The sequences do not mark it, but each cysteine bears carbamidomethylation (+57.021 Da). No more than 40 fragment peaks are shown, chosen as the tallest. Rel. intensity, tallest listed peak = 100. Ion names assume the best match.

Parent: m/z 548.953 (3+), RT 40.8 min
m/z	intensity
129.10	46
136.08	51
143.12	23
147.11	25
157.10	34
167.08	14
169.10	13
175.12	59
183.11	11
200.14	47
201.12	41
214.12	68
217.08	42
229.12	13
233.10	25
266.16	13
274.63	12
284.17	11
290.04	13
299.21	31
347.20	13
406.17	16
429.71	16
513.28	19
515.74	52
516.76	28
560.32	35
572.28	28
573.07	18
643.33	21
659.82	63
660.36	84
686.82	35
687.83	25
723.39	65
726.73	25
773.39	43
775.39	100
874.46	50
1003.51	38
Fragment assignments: y1 175.12, y5 660.36, y6 775.39, y7 874.46, y8 1003.51, y11^2+ 659.82, y14^2+ 773.39, b2 157.10, b3 214.12, a2 129.10, internal IS-18 183.11, internal IS 201.12, internal SE 217.08, internal EV 229.12
Peptide: VGGISEVEVN[Deamidated]EIKDR, confident
Calculated monoisotopic mass: 1643.8366 Da
Share of listed intensity explained: 51%
Backbone bonds with an ion: 9 of 14
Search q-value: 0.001
Protein match: Heat shock protein 60 (PF3D7_1015600, Q8IJN9)
Protein's organism: Plasmodium falciparum
Observed mass: 1643.837 Da
Stretches of unproven order: S5-V7, E11-D14

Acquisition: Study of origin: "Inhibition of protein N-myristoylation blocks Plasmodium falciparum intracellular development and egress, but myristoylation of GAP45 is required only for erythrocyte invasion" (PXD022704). The sample comes from Plasmodium falciparum 3D7. Sample conditions: strain: 3D7; material: schizont-stage parasites (saponin-lysed infected erythrocytes); treatment: vehicle (DMSO); time: 11 hours labelling, 34 to 45 hours post-invasion; medium: RPMI 1640 with Albumax II; extract: YnMyr-labelled proteins, neutravidin enriched. Protease used: trypsin. Instrument: Q Exactive.